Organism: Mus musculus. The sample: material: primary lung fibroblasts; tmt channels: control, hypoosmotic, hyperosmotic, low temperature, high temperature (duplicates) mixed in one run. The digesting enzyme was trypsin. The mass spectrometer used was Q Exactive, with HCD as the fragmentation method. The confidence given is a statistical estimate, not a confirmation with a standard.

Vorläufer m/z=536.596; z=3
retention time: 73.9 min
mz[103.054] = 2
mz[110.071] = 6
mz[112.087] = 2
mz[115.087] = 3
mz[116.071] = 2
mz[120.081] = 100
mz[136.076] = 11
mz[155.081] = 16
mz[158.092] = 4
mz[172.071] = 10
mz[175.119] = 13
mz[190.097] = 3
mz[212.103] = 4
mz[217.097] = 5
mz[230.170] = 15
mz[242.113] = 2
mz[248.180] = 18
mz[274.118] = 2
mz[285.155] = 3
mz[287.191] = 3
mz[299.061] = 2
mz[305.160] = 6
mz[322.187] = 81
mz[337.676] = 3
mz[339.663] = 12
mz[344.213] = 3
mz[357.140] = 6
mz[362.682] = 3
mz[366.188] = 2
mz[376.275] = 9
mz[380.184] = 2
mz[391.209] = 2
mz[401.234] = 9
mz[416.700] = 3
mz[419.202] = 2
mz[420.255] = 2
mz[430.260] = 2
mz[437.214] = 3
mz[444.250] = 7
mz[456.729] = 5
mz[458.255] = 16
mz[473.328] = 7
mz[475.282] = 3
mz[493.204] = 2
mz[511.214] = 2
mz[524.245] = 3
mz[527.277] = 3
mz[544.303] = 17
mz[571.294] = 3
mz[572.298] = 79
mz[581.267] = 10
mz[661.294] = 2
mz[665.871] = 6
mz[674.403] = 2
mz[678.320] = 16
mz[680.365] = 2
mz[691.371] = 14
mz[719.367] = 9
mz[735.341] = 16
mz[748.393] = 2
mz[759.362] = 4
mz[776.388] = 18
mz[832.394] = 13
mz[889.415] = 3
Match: (tmt)-GGGGNFGPGPGSN(deam)FR, secure, 99%
Molecular formula: C67[13C]4H103N20[15N]O22
Theoretical neutral mass: 1606.7691 Da
Share of listed intensity explained: 82%
Cleavages seen: 14 of 14
Protein's organism: Mus musculus
Neutral mass: 1606.766 Da
Identified fragments: 112.087 (Imm-R-NH3), 120.081 (Imm-F), 155.081 (int. GP), 158.092 (y1-NH3), 172.071 (int. GN), 175.119 (y1), 212.103 (int. GPG), 230.170 (whole tag), 242.113 (int. PGS), 287.191 (b1), 305.160 (y2-NH3), 322.187 (y2), 339.663 (y6 2+), 344.213 (b2), 357.140 (int. PGSN(deam)), 401.234 (b3), 416.700 (y8 2+), 419.202 (y3-H2O), 430.260 (a4), 437.214 (y3), 458.255 (b4), 511.214 (int. PGPGSN(deam)), 524.245 (y4), 544.303 (a5), 572.298 (b5), 581.267 (y5), 661.294 (y14 2+), 678.320 (y6), 691.371 (a6), 719.367 (b6), 735.341 (y7), 748.393 (a7), 759.362 (b7-NH3), 776.388 (b7), 832.394 (y8), 889.415 (y9)